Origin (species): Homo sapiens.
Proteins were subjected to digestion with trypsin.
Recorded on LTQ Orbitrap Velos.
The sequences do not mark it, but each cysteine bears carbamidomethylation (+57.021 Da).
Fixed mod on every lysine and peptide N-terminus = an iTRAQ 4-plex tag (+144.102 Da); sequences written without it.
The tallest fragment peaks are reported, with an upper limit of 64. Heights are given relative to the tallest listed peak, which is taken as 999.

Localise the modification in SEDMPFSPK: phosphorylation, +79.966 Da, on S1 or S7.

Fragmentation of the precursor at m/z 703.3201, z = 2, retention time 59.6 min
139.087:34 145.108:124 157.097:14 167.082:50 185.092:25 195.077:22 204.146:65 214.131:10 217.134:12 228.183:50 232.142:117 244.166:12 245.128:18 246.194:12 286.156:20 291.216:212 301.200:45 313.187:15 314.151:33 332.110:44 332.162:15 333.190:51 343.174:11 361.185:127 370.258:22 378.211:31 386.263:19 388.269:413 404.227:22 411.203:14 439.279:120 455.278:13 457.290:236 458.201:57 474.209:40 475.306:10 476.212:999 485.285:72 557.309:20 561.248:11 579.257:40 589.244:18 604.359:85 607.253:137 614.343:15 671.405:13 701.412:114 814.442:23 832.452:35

There is a fit between b2 at 361.185, b3 at 476.212 and b4 at 607.253 and S7, and none between b2 at 361.185, b3 at 476.212 and b4 at 607.253 and S1. It is on S7, making the peptide SEDMPFS(ph)PK.

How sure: confident
Identified fragments: 291.216 is y1, 388.269 is y2, 232.142 is b1, 361.185 is b2, 476.212 is b3, 607.253 is b4, 370.258 is y2-H2O, 457.290 is y3-H3PO4, 604.359 is y4-H3PO4, 701.412 is y5-H3PO4, 832.452 is y6-H3PO4, 343.174 is b2-H2O, 458.201 is b3-H2O, 589.244 is b4-H2O, 204.146 is a1, 333.190 is a2, 579.257 is a4, 217.134 is int. PF-CO, 245.128 is int. PF, 145.108 is tag ion